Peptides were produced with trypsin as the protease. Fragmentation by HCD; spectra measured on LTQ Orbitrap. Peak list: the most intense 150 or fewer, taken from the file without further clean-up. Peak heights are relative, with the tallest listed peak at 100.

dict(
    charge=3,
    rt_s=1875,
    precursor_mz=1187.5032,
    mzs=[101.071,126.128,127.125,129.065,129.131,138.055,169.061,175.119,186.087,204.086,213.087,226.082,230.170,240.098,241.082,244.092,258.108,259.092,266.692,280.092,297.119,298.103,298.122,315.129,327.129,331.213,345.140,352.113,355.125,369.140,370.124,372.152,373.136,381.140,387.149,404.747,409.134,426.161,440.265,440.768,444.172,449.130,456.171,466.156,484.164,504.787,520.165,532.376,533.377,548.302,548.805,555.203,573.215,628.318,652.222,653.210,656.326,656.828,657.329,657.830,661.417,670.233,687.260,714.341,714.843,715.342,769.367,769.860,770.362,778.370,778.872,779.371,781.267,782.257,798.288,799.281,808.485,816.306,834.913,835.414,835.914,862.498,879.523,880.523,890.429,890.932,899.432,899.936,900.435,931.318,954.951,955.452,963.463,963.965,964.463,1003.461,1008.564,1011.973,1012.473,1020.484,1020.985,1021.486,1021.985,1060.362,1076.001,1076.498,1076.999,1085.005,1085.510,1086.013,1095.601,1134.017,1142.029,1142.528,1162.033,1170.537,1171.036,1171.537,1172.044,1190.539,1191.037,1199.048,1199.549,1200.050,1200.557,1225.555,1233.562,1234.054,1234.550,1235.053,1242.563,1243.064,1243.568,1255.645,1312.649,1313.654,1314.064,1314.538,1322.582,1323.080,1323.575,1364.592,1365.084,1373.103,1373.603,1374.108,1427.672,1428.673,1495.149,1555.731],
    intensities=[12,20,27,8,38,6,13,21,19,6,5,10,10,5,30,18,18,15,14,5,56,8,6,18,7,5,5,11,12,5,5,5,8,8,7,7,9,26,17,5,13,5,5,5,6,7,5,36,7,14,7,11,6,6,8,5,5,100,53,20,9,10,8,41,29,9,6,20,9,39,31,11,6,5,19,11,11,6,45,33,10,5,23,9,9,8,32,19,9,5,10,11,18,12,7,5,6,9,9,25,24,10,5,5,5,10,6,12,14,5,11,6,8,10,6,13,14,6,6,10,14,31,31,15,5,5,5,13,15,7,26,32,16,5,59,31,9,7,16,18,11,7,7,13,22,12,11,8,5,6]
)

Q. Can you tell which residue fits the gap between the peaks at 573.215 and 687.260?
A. The separation is 114.045, consistent with asparagine (N) at residue mass 114.043.

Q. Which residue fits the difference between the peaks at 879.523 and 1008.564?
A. Observed difference: 129.041. Matching residue: glutamate (E). Residue mass: 129.043.

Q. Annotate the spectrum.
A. y1+ 175.119; y2+ 532.376; y2++ 266.692; y3+ 661.417; y3++ 331.213; y4+ 808.485; y4++ 404.747; y5+ 879.523; y5++ 440.265; y6+ 1008.564; y6++ 504.787; y7+ 1095.601; y7++ 548.302; y8++ 628.318; y9+ 1312.649; y9++ 656.828; y10+ 1427.672; y10++ 714.341; y11+ 1555.731; y11++ 778.370; y12++ 834.913; y13++ 899.432; y14++ 963.463; y15++ 1020.484; y16++ 1085.005; y17++ 1142.029; y18++ 1170.537; y19++ 1199.048; y20++ 1242.563; y21++ 1322.582; y22++ 1373.103; b3+ 315.129; b4+ 444.172; b5+ 573.215; b6+ 687.260; b7+ 816.306; y5-NH3+ 862.498; y11-H2O++ 769.367; y11-NH3++ 769.860; y13-H2O++ 890.429; y14-NH3++ 954.951; y15-NH3++ 1011.973; y16-H2O++ 1076.001; y16-NH3++ 1076.498; y18-NH3++ 1162.033; y19-NH3++ 1190.539; y20-H2O++ 1233.562; y20-NH3++ 1234.054; y21-NH3++ 1314.064; y22-NH3++ 1364.592; b2-H2O+ 169.061; b3-H2O+ 297.119; b3-NH3+ 298.103; b4-H2O+ 426.161; b5-H2O+ 555.203; b6-NH3+ 670.233; b7-H2O+ 798.288; internal GQ 186.087; internal EN-H2O 226.082; internal QE-H2O 240.098; internal EE-H2O 241.082; internal EN 244.092; internal QE 258.108; internal EE 259.092; internal NET-H2O 327.129; internal NET 345.140; internal EEN-H2O 355.125; internal QEE-H2O 369.140; internal ENQ 372.152; internal EEN 373.136; internal QEE 387.149; imm. Q 101.071; intact tag 230.170; tag reporter 126.128; tag reporter 127.125; tag reporter 129.131; b3-H2O+ M+1 298.122; y5++ M+1 440.768; y2+ M+1 533.377; y7++ M+1 548.805; y9++ M+1 657.329; y9++ M+2 657.830; y10++ M+1 714.843; y10++ M+2 715.342; y11-NH3++ M+1 770.362; y11++ M+1 778.872; y11++ M+2 779.371; y12++ M+1 835.414; y12++ M+2 835.914; y5+ M+1 880.523; y13-H2O++ M+1 890.932; y13++ M+1 899.936; y13++ M+2 900.435; y14-NH3++ M+1 955.452; y14++ M+1 963.965; y14++ M+2 964.463; y15-NH3++ M+1 1012.473; y15++ M+1 1020.985; y15++ M+2 1021.486; y15++ M+3 1021.985; y16-NH3++ M+1 1076.999; y16++ M+1 1085.510; y16++ M+2 1086.013; y17++ M+1 1142.528; y18++ M+1 1171.036; y18++ M+2 1171.537; y18++ M+3 1172.044; y19-NH3++ M+1 1191.037; y19++ M+1 1199.549; y19++ M+2 1200.050; y19++ M+3 1200.557; y20-NH3++ M+1 1234.550; y20-NH3++ M+2 1235.053; y20++ M+1 1243.064; y20++ M+2 1243.568; y9+ M+1 1313.654; y21++ M+1 1323.080; y21++ M+2 1323.575; y22-NH3++ M+1 1365.084; y22++ M+1 1373.603; y22++ M+2 1374.108; y10+ M+1 1428.673

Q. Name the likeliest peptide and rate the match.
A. EGQEENETC(cam)SGGNENQELQDGC(cam)SEAFEK(tmt)R (high)

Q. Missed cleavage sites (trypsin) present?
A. Yes, 1: after K28.

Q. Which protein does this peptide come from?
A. Elongation factor-like GTPase 1 (EFL1, Q7Z2Z2), residues 913 to 941.

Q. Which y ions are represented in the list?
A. y1, y2, y3, y4, y5, y6, y7, y8, y9, y10, y11, y12, y13, y14, y15, y16, y17, y18, y19, y20, y21 and y22.

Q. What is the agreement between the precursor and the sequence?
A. The theoretical value, m/z 1187.5040, yields a relative error of -0.7 ppm.